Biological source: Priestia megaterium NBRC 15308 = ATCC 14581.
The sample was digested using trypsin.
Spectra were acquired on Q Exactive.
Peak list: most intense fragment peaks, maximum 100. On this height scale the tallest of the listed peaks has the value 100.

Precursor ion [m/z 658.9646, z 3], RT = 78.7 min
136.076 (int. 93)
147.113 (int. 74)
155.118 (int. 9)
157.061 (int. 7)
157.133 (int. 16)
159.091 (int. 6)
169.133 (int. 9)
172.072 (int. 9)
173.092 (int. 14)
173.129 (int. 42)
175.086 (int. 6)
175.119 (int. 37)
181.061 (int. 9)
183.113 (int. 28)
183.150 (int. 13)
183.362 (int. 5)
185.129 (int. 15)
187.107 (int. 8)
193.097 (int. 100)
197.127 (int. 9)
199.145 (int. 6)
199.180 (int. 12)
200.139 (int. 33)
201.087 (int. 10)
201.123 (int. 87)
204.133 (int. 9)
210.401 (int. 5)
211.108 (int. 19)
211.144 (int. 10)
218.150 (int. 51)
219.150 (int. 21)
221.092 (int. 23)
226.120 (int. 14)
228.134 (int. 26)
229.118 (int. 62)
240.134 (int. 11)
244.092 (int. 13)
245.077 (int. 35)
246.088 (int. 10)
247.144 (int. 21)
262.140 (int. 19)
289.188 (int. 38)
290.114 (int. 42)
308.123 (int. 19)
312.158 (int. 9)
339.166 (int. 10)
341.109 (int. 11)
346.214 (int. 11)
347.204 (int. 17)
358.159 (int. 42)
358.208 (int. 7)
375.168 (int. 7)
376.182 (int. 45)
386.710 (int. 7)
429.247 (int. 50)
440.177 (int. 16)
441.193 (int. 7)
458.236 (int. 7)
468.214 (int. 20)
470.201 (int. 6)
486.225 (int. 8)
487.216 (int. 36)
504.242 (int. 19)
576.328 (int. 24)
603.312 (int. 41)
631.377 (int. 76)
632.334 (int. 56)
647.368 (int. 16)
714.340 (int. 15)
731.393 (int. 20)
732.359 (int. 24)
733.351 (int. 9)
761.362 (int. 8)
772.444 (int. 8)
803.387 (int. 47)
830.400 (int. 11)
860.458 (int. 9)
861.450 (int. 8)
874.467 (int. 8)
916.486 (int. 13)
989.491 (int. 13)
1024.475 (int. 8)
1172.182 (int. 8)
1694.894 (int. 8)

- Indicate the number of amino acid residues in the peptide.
  Number of residues: 18.

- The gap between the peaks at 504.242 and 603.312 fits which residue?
  A residue mass of 99.068, that of valine (V), matches the observed gap of 99.070.

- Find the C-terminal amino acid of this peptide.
  Lysine (K)

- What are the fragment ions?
  * 147.113 = y1
* 262.140 = y2
* 376.182 = y3
* 504.242 = y4
* 603.312 = y5
* 732.359 = y6
* 803.387 = y7
* 916.486 = y8
* 244.092 = b3
* 486.225 = b5
* 487.216 = y4-17
* 714.340 = y6-18
* 358.159 = y6-17^2
* 468.214 = b5-18

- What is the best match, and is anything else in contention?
  AGDEIDEDDVLAEVQNDK
Certainty: secure
Lower-ranked matches: none close

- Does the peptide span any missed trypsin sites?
  Missed sites: 0.

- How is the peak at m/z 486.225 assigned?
  At m/z 486.225: b5, corresponding to the first 5 residues (AGDEI), charge 1+.